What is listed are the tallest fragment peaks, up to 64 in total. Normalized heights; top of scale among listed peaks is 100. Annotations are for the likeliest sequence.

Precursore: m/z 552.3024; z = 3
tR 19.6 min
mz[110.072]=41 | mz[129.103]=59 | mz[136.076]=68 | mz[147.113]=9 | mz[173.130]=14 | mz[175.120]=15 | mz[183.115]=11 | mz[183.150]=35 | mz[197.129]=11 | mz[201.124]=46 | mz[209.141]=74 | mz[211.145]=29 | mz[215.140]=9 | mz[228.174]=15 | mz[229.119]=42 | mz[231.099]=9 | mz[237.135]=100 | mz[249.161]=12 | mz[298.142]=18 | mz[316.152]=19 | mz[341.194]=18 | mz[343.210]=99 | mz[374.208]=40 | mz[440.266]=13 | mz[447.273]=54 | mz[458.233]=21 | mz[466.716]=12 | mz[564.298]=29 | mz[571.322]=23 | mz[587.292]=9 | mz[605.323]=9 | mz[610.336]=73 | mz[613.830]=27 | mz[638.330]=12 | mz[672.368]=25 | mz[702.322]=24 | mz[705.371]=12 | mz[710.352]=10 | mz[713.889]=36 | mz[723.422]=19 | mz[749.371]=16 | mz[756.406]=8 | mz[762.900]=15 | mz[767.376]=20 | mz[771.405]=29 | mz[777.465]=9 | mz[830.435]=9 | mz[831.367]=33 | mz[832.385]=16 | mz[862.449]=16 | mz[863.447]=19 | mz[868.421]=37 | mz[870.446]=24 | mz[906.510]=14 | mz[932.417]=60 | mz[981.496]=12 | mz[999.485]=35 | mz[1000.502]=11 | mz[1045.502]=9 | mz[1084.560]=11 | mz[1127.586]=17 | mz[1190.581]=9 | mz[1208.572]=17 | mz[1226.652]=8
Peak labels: {"y1": 175.120, "a2": 201.124, "b2": 229.119, "b3-H2O": 298.142, "b3": 316.152, "y6-H2O++": 341.194, "y3": 343.210, "y4": 458.233, "y10++": 564.298, "y5": 571.322, "y11-NH3++": 605.323, "y11++": 613.830, "b13++": 705.371, "y13++": 713.889, "y7": 756.406, "y14++": 771.405, "y8": 870.446, "y9": 999.485, "b10": 1084.560, "y10": 1127.586, "y11": 1226.652}
Best match: IDSIVKENGQIDPAR
Estimated confidence: secure
Mods: none
Chemical formula: C70H119N21O25
Monoisotopic mass: 1653.8686 Da
Precursor error: +10.1 ppm
Bonds covered: 13 of 14
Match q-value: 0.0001
Protein: 3'-5' exoribonuclease (SAMN02745219_00392, A0A1M6BCS3)
Protein positions: 86-100
Likely also present: HVPIYITEDM(ox)VGHK (3+, m/z 552.28): y1 147.113, b2 237.135, y4 440.266, b4 447.273, b5 610.336, y6 702.322, b6 723.422, y7 831.367, y8 932.417, y9 1045.502, y10 1208.572

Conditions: Organism: Desulfofundulus sp. TPOSR. Sample details: strain: TPOSR (DSM 110707); genome: GCF_011393055.1; material: cells; treatment: lactate (20 mM) as electron donor; time: mid-exponential phase. Proteins were subjected to digestion with trypsin. Mass spectrometer: Orbitrap Exploris 480. Fragmentation method: HCD.